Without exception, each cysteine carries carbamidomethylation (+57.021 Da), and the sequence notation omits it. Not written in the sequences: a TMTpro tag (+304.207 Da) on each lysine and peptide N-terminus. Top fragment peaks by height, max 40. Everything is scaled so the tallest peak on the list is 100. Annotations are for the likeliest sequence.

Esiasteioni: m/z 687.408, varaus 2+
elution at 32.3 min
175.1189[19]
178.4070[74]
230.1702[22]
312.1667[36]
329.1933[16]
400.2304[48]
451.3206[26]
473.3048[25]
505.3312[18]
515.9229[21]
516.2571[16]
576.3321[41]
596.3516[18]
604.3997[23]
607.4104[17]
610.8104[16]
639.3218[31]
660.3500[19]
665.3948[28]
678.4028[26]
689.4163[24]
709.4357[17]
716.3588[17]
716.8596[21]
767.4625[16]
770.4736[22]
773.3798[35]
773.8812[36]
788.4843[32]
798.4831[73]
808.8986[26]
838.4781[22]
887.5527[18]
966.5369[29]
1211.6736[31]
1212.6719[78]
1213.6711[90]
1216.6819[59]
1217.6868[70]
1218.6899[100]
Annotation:
- y1 +R, 175.1189
- y3 +PG, 329.1933
- y8, 798.4831
- b3 +GVD, 576.3321
- b4 +I, 689.4163
- b5 +V, 788.4843
- b6 +V, 887.5527
- y3-NH3, 312.1667
- b5-H2O, 770.4736
- parent-H2O^2, 678.4028
Ranked matches:
#1 GVDIVVGTPGR: 0.99
Elemental formula: C54[13C]7H105N15[15N]2O18
Theoretical neutral mass: 1372.7999 Da
Backbone bonds with an ion: 6 of 10
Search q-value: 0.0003
Protein: ATP-dependent RNA helicase DDX1 (DDX1, Q92499)
Species: Homo sapiens
Order taken from the database: G1-D3, G7-T8, P9-G10

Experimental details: Sampled organism(s): Homo sapiens. Recorded for this sample: strain: HCT116; material: cell lysate; extract: soluble fraction after 48-58 °C heat gradient; multiplexed treatments: water control, O-acetyl-ADP-ribose, ADP-ribose, nicotinamide, NAD, AMP (1 mM each). Enzymatic digestion was performed using trypsin. These are HCD spectra acquired on Orbitrap Fusion Lumos.